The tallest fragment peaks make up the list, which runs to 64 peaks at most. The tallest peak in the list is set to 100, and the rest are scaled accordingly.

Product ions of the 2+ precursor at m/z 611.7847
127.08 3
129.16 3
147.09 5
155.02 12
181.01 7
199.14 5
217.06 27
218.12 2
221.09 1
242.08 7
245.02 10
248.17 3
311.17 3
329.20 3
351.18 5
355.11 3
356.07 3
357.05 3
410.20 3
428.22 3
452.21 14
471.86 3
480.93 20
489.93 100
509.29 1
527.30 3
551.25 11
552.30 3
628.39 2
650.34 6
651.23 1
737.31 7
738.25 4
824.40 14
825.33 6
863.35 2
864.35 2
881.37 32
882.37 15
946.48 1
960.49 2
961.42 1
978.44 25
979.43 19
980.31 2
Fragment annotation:
ion	m/z
y1-H2O	129.16
y1	147.09
a2	217.06
b2	245.02
y2	248.17
y3	351.18
y4	452.21
y10-H2O^2+	480.93
y10^2+	489.93
y5	551.25
y5 13C	552.30
y6	650.34
y6 13C	651.23
y7	737.31
y7 13C	738.25
y8	824.40
y8 13C	825.33
y9-H2O	863.35
y9	881.37
y9 13C	882.37
y10-H2O	960.49
y10	978.44
y10 13C	979.43
Ranking:
#1 DEPGSSVVTCTK (prob. 99%)
Mass error: +0.1 ppm; Bond coverage: 10 of 11; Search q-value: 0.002; Precursor neutral mass: 1221.555 Da; Specificity: one end was not made by the enzyme; Order taken from the database: D1-E2

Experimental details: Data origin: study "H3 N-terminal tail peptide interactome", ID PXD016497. Source organism: Xenopus laevis. The study asks why the histone variant H3.3, and in particular its serine 31, is required for Xenopus gastrulation. Biotinylated H3.3 N-terminal tail peptides (wild type, S31A, phospho-mimic S31D) were used as baits in pull-downs from interphase or mitotic Xenopus egg extracts to identify proteins attracted or repelled by the S31 change. Sample conditions: material: egg extract; extract: biotinylated H3.3 N-terminal tail peptide pull-down, streptavidin beads. Proteins were proteolysed with trypsin. Fragmentation was carried out by HCD, with Orbitrap Fusion as the instrument. Fragment masses are of low resolution, good to about 0.5 m/z.